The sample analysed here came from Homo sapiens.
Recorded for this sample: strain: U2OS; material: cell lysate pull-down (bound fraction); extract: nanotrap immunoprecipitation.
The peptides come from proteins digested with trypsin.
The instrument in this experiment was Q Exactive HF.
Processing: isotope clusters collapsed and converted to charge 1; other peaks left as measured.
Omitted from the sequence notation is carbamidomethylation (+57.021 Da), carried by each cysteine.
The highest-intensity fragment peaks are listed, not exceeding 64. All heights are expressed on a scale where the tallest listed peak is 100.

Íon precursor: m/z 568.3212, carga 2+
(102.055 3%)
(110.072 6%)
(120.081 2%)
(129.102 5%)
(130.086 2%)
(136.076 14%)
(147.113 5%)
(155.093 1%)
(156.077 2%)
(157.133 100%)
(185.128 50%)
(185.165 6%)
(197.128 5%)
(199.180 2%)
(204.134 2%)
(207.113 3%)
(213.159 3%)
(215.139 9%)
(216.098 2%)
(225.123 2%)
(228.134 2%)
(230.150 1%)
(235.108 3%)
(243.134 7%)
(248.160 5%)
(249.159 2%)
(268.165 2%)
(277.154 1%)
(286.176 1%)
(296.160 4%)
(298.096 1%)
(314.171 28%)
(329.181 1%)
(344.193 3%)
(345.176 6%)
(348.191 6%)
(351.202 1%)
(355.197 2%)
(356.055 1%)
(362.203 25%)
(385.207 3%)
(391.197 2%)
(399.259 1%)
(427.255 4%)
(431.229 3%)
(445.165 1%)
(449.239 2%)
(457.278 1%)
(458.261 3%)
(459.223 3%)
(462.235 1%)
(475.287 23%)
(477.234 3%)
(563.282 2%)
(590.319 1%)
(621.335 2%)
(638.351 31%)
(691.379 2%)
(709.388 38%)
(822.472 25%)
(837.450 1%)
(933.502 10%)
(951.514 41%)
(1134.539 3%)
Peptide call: AIELAYINTK [confident, 99%]
Monoisotopic mass: 1134.6285 Da
Precursor mass error: -0.6 ppm
Share of listed intensity explained: 90%
Bond coverage: 8 of 9
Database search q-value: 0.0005
Protein match: Dynamin-1-like protein (DNM1L, O00429)
Taxon: Homo sapiens
Neutral mass: 1134.628 Da
Residues whose order the peaks leave open: A1-I2
Identified fragments:
E immonium: 102.055
y1-H2O: 129.102
y1-NH3: 130.086
Y immonium: 136.076
y1: 147.113
a2: 157.133
b2: 185.128
internal AY-CO: 207.113
internal IE-CO: 215.139
internal NT: 216.098
internal IE-H2O: 225.123
internal IN: 228.134
y2-H2O: 230.150
internal AY: 235.108
internal IE: 243.134
y2: 248.160
internal YI-CO: 249.159
internal YI: 277.154
a3: 286.176
b3-H2O: 296.160
b3: 314.171
internal INT: 329.181
y3-H2O: 344.193
y3-NH3: 345.176
internal LAY: 348.191
y6++: 355.197
y3: 362.203
internal YIN: 391.197
a4: 399.259
b4: 427.255
y4-H2O: 457.278
y4-NH3: 458.261
internal AYIN: 462.235
y4: 475.287
internal ELAY: 477.234
y5: 638.351
y6-H2O: 691.379
y6: 709.388
y7: 822.472
y8-H2O: 933.502
y8: 951.514